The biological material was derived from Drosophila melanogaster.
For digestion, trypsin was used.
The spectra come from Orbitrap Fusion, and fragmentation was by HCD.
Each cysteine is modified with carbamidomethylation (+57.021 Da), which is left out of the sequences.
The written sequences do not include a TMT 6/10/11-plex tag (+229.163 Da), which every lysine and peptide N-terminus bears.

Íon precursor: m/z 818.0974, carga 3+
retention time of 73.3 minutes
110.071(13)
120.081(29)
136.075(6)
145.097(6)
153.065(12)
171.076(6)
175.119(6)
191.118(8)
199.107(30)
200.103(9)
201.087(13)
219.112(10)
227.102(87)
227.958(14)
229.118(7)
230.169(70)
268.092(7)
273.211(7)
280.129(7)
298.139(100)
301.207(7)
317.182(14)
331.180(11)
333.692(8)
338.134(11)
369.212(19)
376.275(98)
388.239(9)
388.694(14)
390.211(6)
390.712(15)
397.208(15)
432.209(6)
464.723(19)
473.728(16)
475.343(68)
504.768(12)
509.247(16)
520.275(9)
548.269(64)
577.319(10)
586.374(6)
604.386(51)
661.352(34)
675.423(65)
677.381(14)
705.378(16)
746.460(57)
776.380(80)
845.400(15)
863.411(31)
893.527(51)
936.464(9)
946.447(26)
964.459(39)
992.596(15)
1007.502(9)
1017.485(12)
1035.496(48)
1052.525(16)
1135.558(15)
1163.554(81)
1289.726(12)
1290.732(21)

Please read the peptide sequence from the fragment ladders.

Precursor neutral mass is 2451.270 Da (m/z 818.0974, charge state 3+).

Here is the y series, read from the C-terminus and starting from water plus a proton (19.018):
y1 376.275: +357.257 = K(+229.16)
y2 475.343: +99.068 = V
y3 604.386: +129.043 = E
y4 675.423: +71.037 = A
y5 746.460: +71.037 = A
y6 893.527: +147.067 = F
y7 992.596: +99.069 = V
y(n) 1289.726: +297.130 = an unread stretch
What is left from the last y ion to MH+: 1162.55 = an unread stretch

b series (read from the N-terminus; start 1.007, a proton):
b1 301.207: +300.200 = A with the terminal +229.16
b2 388.239: +87.032 = S
b3 548.269: +160.030 = C(+57.02)
b4 661.352: +113.083 = L/I
b5 776.380: +115.028 = D
b6 863.411: +87.031 = S
b7 964.459: +101.048 = T
b8 1035.496: +71.037 = A
b9 1163.554: +128.058 = Q

These singly charged ions give only part of the sequence: ASCLDSTAQ{297.130}VFAAEVK. Each L may be isoleucine.

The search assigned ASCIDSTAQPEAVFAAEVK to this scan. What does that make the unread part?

PEA weighs 297.132, for the gap of 297.130.
The whole peptide comes to 2451.272 Da, against 2451.270 measured.

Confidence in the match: confident, 99%
Assignments: immonium F 120.081 | internal-FA-CO 191.118 | internal-PE-CO 199.107 | internal-AQ 200.103 | internal-EA 201.087 | internal-FA 219.112 | internal-PE 227.102 | internal-ID 229.118 | intact tag 230.169 | a1 273.211 | internal-PEA-H2O 280.129 | internal-PEA 298.139 | b1 301.207 | y1 376.275 | b2 388.239 | internal-PEAV 397.208 | y2 475.343 | a3 520.275 | b3 548.269 | y3-H2O 586.374 | y3 604.386 | b4 661.352 | y4 675.423 | y5 746.460 | b5 776.380 | b6-H2O 845.400 | b6 863.411 | y6 893.527 | a7 936.464 | b7-H2O 946.447 | b7 964.459 | y7 992.596 | a8 1007.502 | b8-H2O 1017.485 | b8 1035.496 | a9 1135.558 | b9 1163.554 | y10 1289.726